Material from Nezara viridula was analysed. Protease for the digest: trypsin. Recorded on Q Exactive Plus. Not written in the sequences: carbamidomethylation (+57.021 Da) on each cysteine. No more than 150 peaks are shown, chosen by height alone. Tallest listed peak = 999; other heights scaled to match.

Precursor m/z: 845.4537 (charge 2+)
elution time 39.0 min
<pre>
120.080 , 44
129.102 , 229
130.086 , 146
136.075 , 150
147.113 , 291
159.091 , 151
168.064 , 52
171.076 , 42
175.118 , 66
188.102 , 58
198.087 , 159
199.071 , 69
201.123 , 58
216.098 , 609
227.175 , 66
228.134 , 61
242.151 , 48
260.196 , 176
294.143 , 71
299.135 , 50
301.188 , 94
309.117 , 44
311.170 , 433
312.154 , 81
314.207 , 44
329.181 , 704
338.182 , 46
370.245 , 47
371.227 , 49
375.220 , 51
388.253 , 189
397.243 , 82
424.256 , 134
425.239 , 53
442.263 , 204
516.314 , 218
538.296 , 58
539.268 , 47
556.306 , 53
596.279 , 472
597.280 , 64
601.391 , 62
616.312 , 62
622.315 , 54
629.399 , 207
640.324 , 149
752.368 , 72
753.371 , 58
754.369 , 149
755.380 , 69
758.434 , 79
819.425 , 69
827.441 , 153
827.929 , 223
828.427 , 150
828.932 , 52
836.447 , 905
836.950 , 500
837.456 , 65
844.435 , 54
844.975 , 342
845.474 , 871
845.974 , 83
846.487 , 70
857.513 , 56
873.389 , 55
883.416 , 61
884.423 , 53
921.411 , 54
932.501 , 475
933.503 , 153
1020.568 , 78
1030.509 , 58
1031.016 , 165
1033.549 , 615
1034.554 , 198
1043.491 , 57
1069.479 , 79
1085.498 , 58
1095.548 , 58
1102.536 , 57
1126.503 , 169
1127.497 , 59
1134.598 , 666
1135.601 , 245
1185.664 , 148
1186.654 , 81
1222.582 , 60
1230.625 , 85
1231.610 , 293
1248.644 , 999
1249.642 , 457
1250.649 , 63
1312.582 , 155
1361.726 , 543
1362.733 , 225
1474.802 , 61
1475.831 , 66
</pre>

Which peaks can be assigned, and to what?
y_1 at 147.113 | y_2 at 260.196 | y_3 at 388.253 | y_4 at 516.314 | y_5 at 629.399 | y_6 at 758.434 | y_8 at 932.501 | y_9 at 1033.549 | y_10 at 1134.598 | y_11 at 1248.644 | y_12 at 1361.726 | y_13 at 1474.802 | b_2 at 216.098 | b_3 at 329.181 | b_4 at 442.263 | b_5 at 556.306 | y_1-18 at 129.102 | y_1-17 at 130.086 | y_3-18 at 370.245 | y_3-17 at 371.227 | y_11-18 at 1230.625 | y_11-17 at 1231.610 | y_11-17^2 at 616.312 | b_2-18 at 198.087 | b_2-17 at 199.071 | b_3-18 at 311.170 | b_3-17 at 312.154 | b_4-18 at 424.256 | b_4-17 at 425.239 | b_5-18 at 538.296 | b_6-17 at 640.324 | b_10-18 at 1043.491 | a_2 at 188.102 | a_3 at 301.188 | parent-18^2 at 836.447 | int(SL) at 201.123 | int(LL) at 227.175 | int(LN) at 228.134 | int(LQ) at 242.151 | int(SLL) at 314.207 | parent-18^2 M+1 at 836.950 | parent-18^2 M+2 at 837.456 | y_8 M+1 at 933.503 | y_9 M+1 at 1034.554 | y_10 M+1 at 1135.601 | y_11 M+1 at 1249.642 | y_11 M+2 at 1250.649 | y_12 M+1 at 1362.733

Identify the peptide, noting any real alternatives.
QSLLNTTSSELQQLK
Estimated confidence: almost certain, 99%

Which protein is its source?
Kinesin-like protein (NEZAVI_LOCUS14405, A0A9P0HRL8), residues 538 to 552.

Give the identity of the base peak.
The ion observed at m/z 1248.644 is y_11. It represents the last 11 residues (NTTSSELQQLK), charge 1+.

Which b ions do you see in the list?
b2, b3, b4 and b5.

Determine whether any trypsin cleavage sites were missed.
Missed sites: 0.